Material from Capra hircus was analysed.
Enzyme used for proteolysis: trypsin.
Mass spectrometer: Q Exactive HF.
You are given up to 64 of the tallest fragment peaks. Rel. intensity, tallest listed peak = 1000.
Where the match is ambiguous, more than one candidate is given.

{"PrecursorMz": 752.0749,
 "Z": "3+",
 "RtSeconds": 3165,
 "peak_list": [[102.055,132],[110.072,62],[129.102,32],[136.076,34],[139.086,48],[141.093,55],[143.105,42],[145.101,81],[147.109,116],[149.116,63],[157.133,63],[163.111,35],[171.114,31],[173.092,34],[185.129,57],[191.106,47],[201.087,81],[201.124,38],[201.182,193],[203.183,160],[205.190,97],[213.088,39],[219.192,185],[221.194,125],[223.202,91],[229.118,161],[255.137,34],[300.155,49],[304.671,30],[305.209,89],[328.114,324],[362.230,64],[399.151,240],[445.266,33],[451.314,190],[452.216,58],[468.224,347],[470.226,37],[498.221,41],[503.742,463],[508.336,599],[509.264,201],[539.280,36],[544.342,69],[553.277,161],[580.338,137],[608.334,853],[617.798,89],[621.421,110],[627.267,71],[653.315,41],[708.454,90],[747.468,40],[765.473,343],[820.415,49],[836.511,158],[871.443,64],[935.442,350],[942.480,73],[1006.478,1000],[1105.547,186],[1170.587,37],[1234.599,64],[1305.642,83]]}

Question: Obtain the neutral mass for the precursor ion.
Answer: It comes to 2253.203 Da, via (m/z − 1.00728) × 3.

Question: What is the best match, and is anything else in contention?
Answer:
1) [+304.2054]-GM[+15.9949]VPDDAVEALAGSLGK[+304.2054] 0.99

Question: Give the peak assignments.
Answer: [(1006.478, "b7"), (608.334, "b3"), (508.336, "y2"), (935.442, "b6"), (765.473, "y5"), (328.114, "int. PDD"), (399.151, "int. PDDA"), (509.264, "b2"), (451.314, "y1"), (1105.547, "b8"), (229.118, "int. VE"), (836.511, "y6"), (580.338, "a3"), (102.055, "immonium E"), (621.421, "y3"), (708.454, "y4"), (305.209, "intact tag"), (201.087, "int. EA"), (942.480, "b7-CH4SO"), (1234.599, "b9"), (362.230, "b1"), (871.443, "b6-CH4SO"), (157.133, "int. AL-CO"), (185.129, "int. AL"), (300.155, "int. AVE"), (820.415, "b5"), (498.221, "int. PDDAV"), (747.468, "y5-H2O"), (213.088, "int. PD"), (201.124, "int. SL"), (1170.587, "b9-CH4SO"), (173.092, "int. EA-CO"), (171.114, "int. AV")]